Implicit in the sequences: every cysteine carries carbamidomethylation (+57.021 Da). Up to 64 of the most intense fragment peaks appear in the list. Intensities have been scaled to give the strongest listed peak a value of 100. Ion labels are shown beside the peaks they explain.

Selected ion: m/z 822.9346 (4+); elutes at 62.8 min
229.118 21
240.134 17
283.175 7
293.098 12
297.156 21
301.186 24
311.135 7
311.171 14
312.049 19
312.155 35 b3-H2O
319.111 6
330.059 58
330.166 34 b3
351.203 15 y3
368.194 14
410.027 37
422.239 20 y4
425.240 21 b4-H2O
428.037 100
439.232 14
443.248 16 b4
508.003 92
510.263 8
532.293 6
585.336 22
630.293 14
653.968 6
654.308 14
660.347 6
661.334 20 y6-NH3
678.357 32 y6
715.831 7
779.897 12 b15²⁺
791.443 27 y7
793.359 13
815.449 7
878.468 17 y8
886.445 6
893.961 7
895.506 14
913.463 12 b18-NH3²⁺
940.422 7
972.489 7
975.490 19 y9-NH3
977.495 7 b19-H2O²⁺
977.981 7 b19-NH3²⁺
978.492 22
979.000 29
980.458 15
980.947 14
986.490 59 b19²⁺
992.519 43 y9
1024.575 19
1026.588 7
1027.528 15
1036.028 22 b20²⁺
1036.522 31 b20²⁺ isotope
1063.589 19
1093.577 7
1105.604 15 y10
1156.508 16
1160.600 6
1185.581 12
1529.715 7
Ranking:
- ETVIVMNVAAHHGAQLNGEVLINSIQQAGFK - 0.90
Modifications: none
Mass error: +0.2 ppm
Explained intensity: 37%
Bonds covered: 12 of 30
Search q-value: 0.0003
Protein: Cell division protein ZipA (zipA, A6TC48)
Protein positions: 216-246
Organism: Klebsiella pneumoniae

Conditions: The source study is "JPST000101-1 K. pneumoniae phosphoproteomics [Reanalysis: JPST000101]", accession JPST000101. Species of origin: Klebsiella pneumoniae. The sample: extract: phosphopeptide enrichment. The digesting enzyme was trypsin. The spectra were recorded on TripleTOF 5600.